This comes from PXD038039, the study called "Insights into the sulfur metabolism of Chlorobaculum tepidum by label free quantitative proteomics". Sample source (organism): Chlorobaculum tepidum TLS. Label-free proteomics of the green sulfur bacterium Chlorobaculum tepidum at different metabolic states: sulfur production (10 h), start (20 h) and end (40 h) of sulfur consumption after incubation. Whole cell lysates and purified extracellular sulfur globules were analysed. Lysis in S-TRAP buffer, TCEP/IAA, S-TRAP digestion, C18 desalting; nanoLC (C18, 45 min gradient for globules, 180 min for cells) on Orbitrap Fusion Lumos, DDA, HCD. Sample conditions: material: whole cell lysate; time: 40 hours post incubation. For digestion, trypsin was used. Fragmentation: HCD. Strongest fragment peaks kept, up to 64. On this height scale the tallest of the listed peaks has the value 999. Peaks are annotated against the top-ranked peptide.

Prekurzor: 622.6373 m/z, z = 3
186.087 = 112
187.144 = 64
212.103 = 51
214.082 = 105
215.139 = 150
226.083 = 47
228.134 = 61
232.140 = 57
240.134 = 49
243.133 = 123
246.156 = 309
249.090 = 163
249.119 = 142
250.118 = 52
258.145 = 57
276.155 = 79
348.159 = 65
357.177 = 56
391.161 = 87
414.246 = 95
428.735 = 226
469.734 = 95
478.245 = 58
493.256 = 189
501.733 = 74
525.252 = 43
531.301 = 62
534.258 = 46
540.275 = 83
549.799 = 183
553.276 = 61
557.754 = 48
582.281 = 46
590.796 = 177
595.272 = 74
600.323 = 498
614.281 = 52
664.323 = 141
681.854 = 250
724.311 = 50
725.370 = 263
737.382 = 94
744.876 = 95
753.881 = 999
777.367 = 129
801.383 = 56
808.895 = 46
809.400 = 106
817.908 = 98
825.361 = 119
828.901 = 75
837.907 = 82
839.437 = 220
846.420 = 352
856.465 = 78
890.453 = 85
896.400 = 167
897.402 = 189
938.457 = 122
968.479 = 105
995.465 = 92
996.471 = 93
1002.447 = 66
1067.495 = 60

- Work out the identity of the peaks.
  internal GQ 186.087, internal TI-CO 187.144, b3-H2O 214.082, internal TI 215.139, internal IE 243.133, y2 246.156, y7^2+ 428.735, y8^2+ 493.256, y4 531.301, y9^2+ 549.799, y10^2+ 600.323, y11^2+ 681.854, y12^2+ 725.370, y13-H2O^2+ 744.876, y13^2+ 753.881, y14-NH3^2+ 809.400, y14^2+ 817.908, y15-NH3^2+ 837.907, y7-NH3 839.437, y15^2+ 846.420, y7 856.465, y8-NH3 968.479

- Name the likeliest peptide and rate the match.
  1. SSGQGSYTIEPVEREAR - 99%

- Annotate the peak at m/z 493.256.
  mz=493.256; ion=y8^2+; description=the last 8 residues (EPVEREAR), charge 2+